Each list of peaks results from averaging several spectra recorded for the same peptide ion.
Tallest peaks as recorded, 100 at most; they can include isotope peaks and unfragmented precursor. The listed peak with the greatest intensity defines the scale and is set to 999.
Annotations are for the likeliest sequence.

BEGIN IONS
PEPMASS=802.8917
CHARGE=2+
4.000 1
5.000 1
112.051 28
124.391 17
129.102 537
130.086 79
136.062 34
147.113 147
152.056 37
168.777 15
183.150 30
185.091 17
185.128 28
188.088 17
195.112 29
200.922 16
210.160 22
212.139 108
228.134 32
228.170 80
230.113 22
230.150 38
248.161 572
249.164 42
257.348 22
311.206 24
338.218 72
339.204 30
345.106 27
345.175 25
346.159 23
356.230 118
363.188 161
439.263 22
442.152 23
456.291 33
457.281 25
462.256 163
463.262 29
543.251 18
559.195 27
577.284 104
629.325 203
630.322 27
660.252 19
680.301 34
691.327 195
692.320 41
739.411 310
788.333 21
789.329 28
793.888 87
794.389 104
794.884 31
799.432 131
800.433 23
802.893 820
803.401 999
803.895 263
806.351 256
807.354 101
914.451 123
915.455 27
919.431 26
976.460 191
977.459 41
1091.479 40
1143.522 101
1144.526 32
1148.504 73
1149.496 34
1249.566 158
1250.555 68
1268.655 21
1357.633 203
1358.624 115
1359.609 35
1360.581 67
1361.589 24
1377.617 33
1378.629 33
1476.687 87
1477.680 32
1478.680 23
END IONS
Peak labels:
147.113: y1
248.161: y2
363.188: y3
462.256: y4
577.284: y5
691.327: y6
806.351: y7
919.431: y8
976.460: y9
1091.479: y10
1148.504: y11
1249.566: y12
1377.617: y13
1476.687: y14
228.170: b2
356.230: b3
457.281: b4
629.325: b6
799.432: b8
914.451: b9
1143.522: b11
1357.633: b13
129.102: y1-H2O
130.086: y1-NH3
230.150: y2-H2O
345.175: y3-H2O
346.159: y3-NH3
788.333: y7-H2O
789.329: y7-NH3
1359.609: y13-H2O
1360.581: y13-NH3
680.301: y13-H2O 2+
210.160: b2-H2O
338.218: b3-H2O
339.204: b3-NH3
439.263: b4-H2O
793.888: precursor-H2O 2+
794.389: precursor-NH3 2+
802.893: precursor 2+
228.134: int(VQ)
230.113: int(QT)
345.106: int(N[+0.9840]ND)
249.164: y2 M+1
463.262: y4 M+1
630.322: b6 M+1
692.320: y6 M+1
794.884: precursor-NH3 2+ M+1
800.433: b8 M+1
803.401: precursor 2+ M+1
803.895: precursor 2+ M+2
807.354: y7 M+1
915.455: b9 M+1
977.459: y9 M+1
1144.526: b11 M+1
1149.496: y11 M+1
1250.555: y12 M+1
1358.624: b13 M+1
1361.589: y13-NH3 M+1
1378.629: y13 M+1
1477.680: y14 M+1
1478.680: y14 M+2
Proposed peptides:
1. KVQTGDGIN[+0.9840]NDVDTK: moderate
2. KVQTGDGINN[+0.9840]DVDTK: very weak

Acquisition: The sample comes from Escherichia coli. Fragmentation method: HCD.